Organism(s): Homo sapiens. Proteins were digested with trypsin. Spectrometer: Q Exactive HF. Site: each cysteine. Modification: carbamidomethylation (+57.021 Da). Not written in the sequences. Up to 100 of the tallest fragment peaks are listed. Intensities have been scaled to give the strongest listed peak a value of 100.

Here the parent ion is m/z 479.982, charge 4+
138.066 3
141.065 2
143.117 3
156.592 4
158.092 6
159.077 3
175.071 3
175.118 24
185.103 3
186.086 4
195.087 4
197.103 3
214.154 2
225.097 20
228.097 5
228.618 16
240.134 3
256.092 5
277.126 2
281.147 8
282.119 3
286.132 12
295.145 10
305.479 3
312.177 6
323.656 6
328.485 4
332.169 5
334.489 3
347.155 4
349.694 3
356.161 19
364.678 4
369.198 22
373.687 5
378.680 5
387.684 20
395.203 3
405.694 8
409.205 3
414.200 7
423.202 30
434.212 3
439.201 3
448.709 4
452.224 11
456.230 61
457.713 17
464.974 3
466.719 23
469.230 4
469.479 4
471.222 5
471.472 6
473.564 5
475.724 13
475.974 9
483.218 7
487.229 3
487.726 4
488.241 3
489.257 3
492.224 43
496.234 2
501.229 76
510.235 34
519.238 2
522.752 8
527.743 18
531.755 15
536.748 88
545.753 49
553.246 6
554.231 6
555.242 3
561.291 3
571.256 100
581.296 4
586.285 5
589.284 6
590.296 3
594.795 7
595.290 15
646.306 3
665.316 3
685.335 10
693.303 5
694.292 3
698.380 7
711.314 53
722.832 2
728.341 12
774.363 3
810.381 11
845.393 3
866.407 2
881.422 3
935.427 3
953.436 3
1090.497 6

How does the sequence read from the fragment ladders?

The neutral mass of the precursor (m/z 479.982, 4+) is 1915.899 Da.

Series: y; read from: C-terminus; start: water plus a proton (19.018):
y1 175.118: +156.100 = R
y2 312.177: +137.059 = H
y3 369.198: +57.021 = G
y4 456.230: +87.032 = S
y5 571.256: +115.026 = D
y6 728.341: +157.085 = R(+0.98)
MH+ exceeds the last y ion by 1188.57, corresponding to an unassigned stretch

Here is the b series, read from the N-terminus and starting from a proton (1.007):
b2 225.097: +224.090 = a gap that could be H + S
b3 282.119: +57.022 = G
b4 395.203: +113.084 = L/I
b5 452.224: +57.021 = G
b6 589.284: +137.060 = H
b7 646.306: +57.022 = G
b8 774.363: +128.057 = Q
b9 845.393: +71.030 = A
b 1090.497: +245.104 = an unassigned stretch

From b 1090.497, y 728.341 and the neutral mass: 99.08 = V

The steps fix <224.090>GLGHGQA<245.104>VR[+0.9840]DSGHR, where a mass stands for residues that they leave open. L = Leu or Ile.

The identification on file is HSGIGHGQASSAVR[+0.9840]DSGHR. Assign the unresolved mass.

224.090 Da is HS, whose residues add up to 224.091.
245.104 Da is SSA, whose residues add up to 245.101.
The whole peptide comes to 1915.900 Da, against 1915.899 measured.

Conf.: 90%
Ion assignments:
141.065,AS-H2O internal
156.592,y2^2
158.092,y1-NH3
159.077,AS internal
175.071,SS internal
175.118,y1
185.103,y3^2
186.086,GQ internal
195.087,GH internal
225.097,b2
228.618,y4^2
277.126,y5-H2O^2
282.119,b3
286.132,y5^2
295.145,b6^2
312.177,y2
323.656,b7^2
356.161,y6-NH3^2
364.678,y6^2
369.198,y3
378.680,b8-H2O^2
387.684,b8^2
395.203,b4
405.694,y7-NH3^2
414.200,b9-H2O^2
423.202,b9^2
434.212,b5-H2O
439.201,y4-NH3
452.224,b5
456.230,y4
457.713,b10-H2O^2
466.719,b10^2
475.724,precursor-NH3^4
475.974,precursor-NH3^4+i
501.229,b11-H2O^2
510.235,b11^2
536.748,b12-H2O^2
545.753,b12^2
553.246,y5-H2O
554.231,y5-NH3
561.291,a6
571.256,y5
586.285,b13-H2O^2
589.284,b6
595.290,b13^2
646.306,b7
665.316,b14-NH3^2
711.314,y6-NH3
722.832,b15-NH3^2
728.341,y6
774.363,b8
810.381,y7-NH3
845.393,b9
881.422,y8-NH3
1090.497,b12